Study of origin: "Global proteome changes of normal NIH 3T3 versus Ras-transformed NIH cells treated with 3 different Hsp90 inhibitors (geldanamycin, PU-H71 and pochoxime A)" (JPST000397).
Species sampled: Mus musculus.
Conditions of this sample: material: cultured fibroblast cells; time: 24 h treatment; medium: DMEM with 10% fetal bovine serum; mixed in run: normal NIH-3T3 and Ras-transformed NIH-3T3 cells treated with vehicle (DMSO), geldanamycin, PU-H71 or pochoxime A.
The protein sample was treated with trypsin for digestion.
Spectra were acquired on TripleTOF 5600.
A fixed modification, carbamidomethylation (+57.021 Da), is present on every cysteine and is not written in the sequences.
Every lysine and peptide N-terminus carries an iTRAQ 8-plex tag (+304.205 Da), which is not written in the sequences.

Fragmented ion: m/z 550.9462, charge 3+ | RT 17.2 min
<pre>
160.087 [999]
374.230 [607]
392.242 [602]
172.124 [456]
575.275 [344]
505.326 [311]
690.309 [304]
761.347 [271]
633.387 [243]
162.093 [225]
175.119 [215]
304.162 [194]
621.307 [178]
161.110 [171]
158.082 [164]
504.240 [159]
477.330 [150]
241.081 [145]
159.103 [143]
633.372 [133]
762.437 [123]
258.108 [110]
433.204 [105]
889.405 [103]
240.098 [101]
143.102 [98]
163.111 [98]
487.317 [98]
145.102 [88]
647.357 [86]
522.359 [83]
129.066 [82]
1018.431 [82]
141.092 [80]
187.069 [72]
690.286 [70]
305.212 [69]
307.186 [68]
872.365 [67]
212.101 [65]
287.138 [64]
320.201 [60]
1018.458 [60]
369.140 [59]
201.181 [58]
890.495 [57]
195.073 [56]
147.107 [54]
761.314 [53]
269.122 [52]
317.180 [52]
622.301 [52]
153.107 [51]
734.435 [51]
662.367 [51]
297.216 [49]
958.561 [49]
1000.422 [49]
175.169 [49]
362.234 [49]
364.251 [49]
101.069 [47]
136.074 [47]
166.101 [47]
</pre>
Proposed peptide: SLQEQADAAEER (0.99)
Mods: only the fixed ones; Calculated mass: 1649.8163 Da; Precursor mass error: +0.3 ppm; Organism: Mus musculus; Residues the ladder does not order: none
Labelled peaks:
ion	m/z
y1	175.119
int(ADA)	258.108
y2-NH3	287.138
y2	304.162
whole tag	305.212
a1	364.251
b1	392.242
y3	433.204
a2	477.330
b2-H2O	487.317
y4	504.240
b2	505.326
y5	575.275
b3	633.387
y6	690.309
a4	734.435
y7	761.347
b4	762.437
y8-NH3	872.365
y8	889.405
b5	890.495
y9-H2O	1000.422
y9	1018.431